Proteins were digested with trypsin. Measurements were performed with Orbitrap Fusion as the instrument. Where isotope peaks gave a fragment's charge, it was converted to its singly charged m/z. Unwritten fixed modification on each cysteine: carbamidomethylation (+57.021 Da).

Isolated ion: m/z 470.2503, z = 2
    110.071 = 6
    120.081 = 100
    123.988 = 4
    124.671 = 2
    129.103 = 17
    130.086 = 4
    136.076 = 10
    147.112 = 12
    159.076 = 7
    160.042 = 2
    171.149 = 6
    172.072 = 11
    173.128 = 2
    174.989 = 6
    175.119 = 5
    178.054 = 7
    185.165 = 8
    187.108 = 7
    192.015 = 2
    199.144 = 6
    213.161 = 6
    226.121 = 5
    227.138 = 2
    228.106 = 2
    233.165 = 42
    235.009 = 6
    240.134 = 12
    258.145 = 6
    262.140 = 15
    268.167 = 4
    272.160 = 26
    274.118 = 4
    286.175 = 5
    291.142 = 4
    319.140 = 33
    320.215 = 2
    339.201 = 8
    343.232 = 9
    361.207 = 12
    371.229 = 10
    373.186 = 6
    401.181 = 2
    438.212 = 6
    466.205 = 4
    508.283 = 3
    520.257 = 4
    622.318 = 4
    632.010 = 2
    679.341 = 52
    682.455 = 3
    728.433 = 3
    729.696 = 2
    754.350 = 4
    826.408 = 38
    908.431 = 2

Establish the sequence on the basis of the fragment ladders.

The precursor ion at m/z 470.2503 carries charge 2+, so its neutral mass is 938.486 Da.

Reading from the C-terminal end, the y series starts at water plus a proton (19.018):
y1 147.112: +128.094 = K
y2 262.140: +115.028 = D
y3 361.207: +99.067 = V
y5 622.318: +261.111 = a gap that fits F + N (order open)
y6 679.341: +57.023 = G
y7 826.408: +147.067 = F
What remains between the final y ion and the whole peptide (MH+)? 113.09 = L/I

From these steps alone: LFG<gap 261.111>VDK. Any L could be I.

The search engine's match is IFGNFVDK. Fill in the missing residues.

NF weighs 261.111, for the gap of 261.111.
Total: 938.486 Da calculated, 938.486 Da from the precursor.

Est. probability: 0.99
Assigned peaks:
ion	m/z
y(1) +K	147.11
y(2) +D	262.14
y(3) +V	361.21
y(5) +NF	622.32
y(6) +G	679.34
y(7) +F	826.41
y(1)-H2O	129.10
y(1)-NH3	130.09
a(2)	233.17
int(GN)	172.07
int(FGN)	319.14
int(FGNF)	466.21
F immonium	120.08